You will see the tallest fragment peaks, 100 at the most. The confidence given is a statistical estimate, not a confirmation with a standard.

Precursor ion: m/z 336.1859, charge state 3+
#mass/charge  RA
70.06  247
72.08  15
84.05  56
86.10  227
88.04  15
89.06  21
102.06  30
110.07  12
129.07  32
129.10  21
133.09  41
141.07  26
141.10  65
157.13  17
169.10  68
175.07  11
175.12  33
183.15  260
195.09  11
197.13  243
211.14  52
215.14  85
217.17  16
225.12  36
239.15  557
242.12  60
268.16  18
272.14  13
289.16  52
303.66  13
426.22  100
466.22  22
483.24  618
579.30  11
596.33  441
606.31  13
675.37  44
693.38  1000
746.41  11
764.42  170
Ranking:
1. ELAPIGHNR (prob. 0.99)
Modifications: none
Precursor error: +0.3 ppm
Intensity explained: 72%
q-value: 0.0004
Protein: L-dopachrome tautomerase (DCT, P40126)
Species: Homo sapiens
Measured neutral mass: 1005.536 Da
Residues whose order the peaks leave open: E1-L2
Assignments: 84.05 -> Imm-E-H2O; 86.10 -> Imm-L/I; 102.06 -> a1; 110.07 -> Imm-H; 141.10 -> internal-AP-CO; 169.10 -> internal-AP; 175.12 -> y1; 183.15 -> internal-PI-CO; 195.09 -> internal-GH; 211.14 -> internal-PI; 215.14 -> a2; 225.12 -> b2-H2O; 242.12 -> y4²⁺; 268.16 -> internal-PIG; 272.14 -> y2-NH3; 289.16 -> y2; 426.22 -> y3; 466.22 -> y4-NH3; 483.24 -> y4; 579.30 -> y5-NH3; 596.33 -> y5; 693.38 -> y6; 764.42 -> y7

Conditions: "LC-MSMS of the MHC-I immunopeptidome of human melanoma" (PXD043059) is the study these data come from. The sample was sourced from Homo sapiens. Conditions of this sample: extract: MHC class I immunoprecipitated peptides. The peptides went into the measurement without being digested by a protease. Spectra were acquired on orbitrap.